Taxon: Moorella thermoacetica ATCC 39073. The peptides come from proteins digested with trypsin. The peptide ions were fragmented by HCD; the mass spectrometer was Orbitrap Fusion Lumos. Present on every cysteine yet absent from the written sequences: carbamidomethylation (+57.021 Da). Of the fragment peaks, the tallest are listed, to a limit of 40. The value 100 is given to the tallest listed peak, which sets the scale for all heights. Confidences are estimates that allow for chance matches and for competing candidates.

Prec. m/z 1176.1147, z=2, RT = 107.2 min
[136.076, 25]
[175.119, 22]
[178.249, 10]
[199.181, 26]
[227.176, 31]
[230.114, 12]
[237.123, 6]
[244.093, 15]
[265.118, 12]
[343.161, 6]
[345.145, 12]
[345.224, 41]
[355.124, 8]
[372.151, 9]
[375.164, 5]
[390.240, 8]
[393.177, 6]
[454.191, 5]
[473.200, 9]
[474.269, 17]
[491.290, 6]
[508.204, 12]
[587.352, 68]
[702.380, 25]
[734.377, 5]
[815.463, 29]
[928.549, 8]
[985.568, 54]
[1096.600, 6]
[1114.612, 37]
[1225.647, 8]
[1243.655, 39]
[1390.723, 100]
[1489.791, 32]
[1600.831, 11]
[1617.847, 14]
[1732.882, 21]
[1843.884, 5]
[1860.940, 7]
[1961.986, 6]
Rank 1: LLYTQDQVFEEGILDIEGIR
Confidence: 99%
Modified residues: none
Precursor mass error: +3.9 ppm
Explained intensity: 95%
Cleavages seen: 17 of 19
Neutral mass: 2350.215 Da
Order not fixed by the main ion series: G18-I19
Interpreted peaks: 175.119 -> y1, 345.224 -> y3, 474.269 -> y4, 587.352 -> y5, 702.380 -> y6, 815.463 -> y7, 928.549 -> y8, 985.568 -> y9, 1114.612 -> y10, 1243.655 -> y11, 1390.723 -> y12, 1489.791 -> y13, 1617.847 -> y14, 1732.882 -> y15, 1860.940 -> y16, 1961.986 -> y17, 227.176 -> b2, 390.240 -> b3, 491.290 -> b4, 734.377 -> b6, 1096.600 -> y10-H2O, 1225.647 -> y11-H2O, 1600.831 -> y14-NH3, 199.181 -> a2, 230.114 -> int(TQ), 237.123 -> int(YT-CO), 244.093 -> int(QD), 265.118 -> int(YT), 343.161 -> int(DQV), 372.151 -> int(QDQ), 375.164 -> int(YTQ-H2O), 393.177 -> int(YTQ), 473.200 -> int(TQDQ), 508.204 -> int(YTQD), 136.076 -> Imm-Y